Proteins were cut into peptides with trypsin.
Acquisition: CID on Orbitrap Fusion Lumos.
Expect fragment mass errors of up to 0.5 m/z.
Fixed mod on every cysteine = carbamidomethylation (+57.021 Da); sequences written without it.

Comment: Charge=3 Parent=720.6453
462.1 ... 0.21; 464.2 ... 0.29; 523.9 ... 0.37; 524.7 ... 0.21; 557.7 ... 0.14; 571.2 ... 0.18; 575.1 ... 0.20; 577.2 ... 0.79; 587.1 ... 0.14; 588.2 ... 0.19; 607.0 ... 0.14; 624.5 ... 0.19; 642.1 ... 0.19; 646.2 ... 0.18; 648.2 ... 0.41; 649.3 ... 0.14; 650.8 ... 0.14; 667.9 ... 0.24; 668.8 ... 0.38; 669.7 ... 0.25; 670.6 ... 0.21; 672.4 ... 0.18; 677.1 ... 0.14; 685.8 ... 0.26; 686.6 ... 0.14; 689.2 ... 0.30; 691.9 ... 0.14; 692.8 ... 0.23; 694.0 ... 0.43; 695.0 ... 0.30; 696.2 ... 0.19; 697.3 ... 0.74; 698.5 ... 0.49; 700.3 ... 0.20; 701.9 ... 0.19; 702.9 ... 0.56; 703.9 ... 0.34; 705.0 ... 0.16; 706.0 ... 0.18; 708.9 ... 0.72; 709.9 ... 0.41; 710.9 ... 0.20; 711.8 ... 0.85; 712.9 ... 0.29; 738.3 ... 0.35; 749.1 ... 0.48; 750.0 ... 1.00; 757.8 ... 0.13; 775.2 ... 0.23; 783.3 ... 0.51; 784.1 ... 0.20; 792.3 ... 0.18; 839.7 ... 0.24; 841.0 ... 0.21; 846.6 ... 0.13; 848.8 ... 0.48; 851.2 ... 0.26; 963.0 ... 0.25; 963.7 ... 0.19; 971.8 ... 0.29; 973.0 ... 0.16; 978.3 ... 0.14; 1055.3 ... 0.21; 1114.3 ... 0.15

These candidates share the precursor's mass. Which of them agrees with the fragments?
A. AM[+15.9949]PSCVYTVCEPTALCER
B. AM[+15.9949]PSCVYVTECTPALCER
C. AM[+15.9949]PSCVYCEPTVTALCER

C, i.e. AM[+15.9949]PSCVYCEPTVTALCER.

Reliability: 0.99
Assignments:
750.0 y12^2
577.2 y4
697.3 b12-18^2
783.3 b14-18^2
848.8 b15^2
648.2 y5
523.9 y9^2
464.2 y3
588.2 y10^2
792.3 b14^2
1114.3 b9
649.3 y5 isotope
557.7 b9^2